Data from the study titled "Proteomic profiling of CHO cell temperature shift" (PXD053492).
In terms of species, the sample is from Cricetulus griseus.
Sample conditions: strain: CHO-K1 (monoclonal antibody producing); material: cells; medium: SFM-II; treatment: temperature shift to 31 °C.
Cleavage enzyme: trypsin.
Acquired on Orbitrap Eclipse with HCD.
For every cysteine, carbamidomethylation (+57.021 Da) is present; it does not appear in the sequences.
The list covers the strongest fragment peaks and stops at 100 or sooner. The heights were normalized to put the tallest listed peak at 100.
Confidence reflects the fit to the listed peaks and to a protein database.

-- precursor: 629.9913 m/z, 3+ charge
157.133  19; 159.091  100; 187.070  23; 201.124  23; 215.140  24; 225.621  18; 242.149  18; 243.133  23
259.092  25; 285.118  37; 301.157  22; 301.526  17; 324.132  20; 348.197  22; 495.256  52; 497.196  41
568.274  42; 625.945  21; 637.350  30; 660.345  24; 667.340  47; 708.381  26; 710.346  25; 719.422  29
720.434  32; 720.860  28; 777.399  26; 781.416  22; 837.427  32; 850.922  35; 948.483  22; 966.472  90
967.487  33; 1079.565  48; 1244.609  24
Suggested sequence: AAPEINNVIEEATEFIK
Posterior probability: 0.90
Elemental formula: C84H134N20O29
Theoretical neutral mass: 1886.9626 Da
Matched intensity: 29%
Bonds covered: 6 of 16
Order taken from the database: A1-N7, T13-K17
Peak assignments:
637.350 y5
667.340 internal PEINNV
708.381 y6
710.346 b7
837.427 y7
948.483 y8-H2O
966.472 y8
1079.565 y9